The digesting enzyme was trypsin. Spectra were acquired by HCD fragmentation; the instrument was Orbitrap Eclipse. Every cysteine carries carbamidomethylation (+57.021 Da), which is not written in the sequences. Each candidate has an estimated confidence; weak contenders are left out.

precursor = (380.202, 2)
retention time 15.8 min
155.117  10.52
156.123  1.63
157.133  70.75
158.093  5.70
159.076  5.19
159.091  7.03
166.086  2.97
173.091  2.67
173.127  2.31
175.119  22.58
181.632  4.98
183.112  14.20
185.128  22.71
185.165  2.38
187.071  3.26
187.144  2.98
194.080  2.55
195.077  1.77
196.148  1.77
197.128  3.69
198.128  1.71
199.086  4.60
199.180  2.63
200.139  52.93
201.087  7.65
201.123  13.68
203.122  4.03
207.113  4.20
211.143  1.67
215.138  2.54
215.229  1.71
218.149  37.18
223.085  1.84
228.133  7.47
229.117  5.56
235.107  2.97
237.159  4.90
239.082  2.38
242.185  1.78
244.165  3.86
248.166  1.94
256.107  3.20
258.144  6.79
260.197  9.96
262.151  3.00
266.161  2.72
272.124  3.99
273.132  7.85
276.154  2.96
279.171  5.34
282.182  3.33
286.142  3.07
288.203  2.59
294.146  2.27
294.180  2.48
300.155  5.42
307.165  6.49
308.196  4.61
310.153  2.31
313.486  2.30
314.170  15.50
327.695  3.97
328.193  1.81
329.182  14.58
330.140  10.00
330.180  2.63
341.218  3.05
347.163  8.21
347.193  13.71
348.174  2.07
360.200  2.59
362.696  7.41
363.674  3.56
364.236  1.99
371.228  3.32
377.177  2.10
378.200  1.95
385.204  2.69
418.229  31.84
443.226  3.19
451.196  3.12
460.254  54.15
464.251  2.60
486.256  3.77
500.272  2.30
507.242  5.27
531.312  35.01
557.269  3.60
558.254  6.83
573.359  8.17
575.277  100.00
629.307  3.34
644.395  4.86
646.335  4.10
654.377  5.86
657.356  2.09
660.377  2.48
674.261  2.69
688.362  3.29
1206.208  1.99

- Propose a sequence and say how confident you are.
  AIDLGDR (high)

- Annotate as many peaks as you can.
  575.277 is y5 | 157.133 is a2 | 460.254 is y4 | 185.128 is b2 | 175.119 is y1 | 330.140 is y3-NH3 | 347.163 is y3 | 558.254 is y5-NH3 | 158.093 is y1-NH3 | 300.155 is b3 | 557.269 is y5-H2O | 688.362 is y6 | 443.226 is y4-NH3 | 286.142 is internal DLG

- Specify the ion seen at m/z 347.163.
  The m/z 347.163 peak is y3, meaning the last 3 residues (GDR), charge 1+.

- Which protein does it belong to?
  Endoplasmic reticulum mannosyl-oligosaccharide 1,2-alpha-mannosidase (MNS1, P32906), residues 163 to 169.

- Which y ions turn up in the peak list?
  y1, y3, y4, y5 and y6.

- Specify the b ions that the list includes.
  b2 and b3.